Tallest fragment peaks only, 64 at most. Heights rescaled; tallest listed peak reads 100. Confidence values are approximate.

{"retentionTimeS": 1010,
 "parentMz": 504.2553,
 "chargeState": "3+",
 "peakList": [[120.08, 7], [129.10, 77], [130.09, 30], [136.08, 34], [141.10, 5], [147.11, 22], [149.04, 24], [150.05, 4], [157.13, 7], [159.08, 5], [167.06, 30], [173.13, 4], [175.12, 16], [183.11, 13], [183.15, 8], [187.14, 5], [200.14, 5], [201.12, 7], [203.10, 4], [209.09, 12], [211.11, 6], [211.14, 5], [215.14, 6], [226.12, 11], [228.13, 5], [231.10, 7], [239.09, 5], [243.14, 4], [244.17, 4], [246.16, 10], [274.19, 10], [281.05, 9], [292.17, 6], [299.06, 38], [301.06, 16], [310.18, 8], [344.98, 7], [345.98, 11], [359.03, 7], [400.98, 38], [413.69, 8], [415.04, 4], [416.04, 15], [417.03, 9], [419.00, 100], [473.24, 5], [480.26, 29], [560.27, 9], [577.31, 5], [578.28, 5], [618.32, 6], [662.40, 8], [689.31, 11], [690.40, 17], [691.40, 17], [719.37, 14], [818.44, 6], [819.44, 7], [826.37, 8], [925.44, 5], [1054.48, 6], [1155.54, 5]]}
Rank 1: LNKTEVHESYYK
Assignment confidence: very high
Modifications: none; Elemental formula: C68H103N17O22; Intensity explained: 31%; Neutral mass: 1509.744 Da; Peptide ends: one end was not made by the enzyme; Residues the ladder does not order: L1-N2
Assigned peaks: y1-H2O = 129.10, y1-NH3 = 130.09, immonium Y = 136.08, y1 = 147.11, a2 = 200.14, b2-NH3 = 211.11, b2 = 228.13, y2-H2O = 292.17, y2 = 310.18, y6^2 = 413.69, y3 = 473.24, y4 = 560.27, y9^2 = 578.28, y5 = 689.31, y6 = 826.37, y7 = 925.44, y8 = 1054.48, y9 = 1155.54

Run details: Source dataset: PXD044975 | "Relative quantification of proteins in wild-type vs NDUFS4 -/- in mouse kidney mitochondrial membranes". The sample is from Mus musculus. Experimental condition: material: kidney mitochondrial membranes; genotype: Ndufs4 knockout (-/-); health: Leigh syndrome model; time: age 4-5 weeks. Proteins were digested with trypsin. Measured on Q Exactive HF (HCD).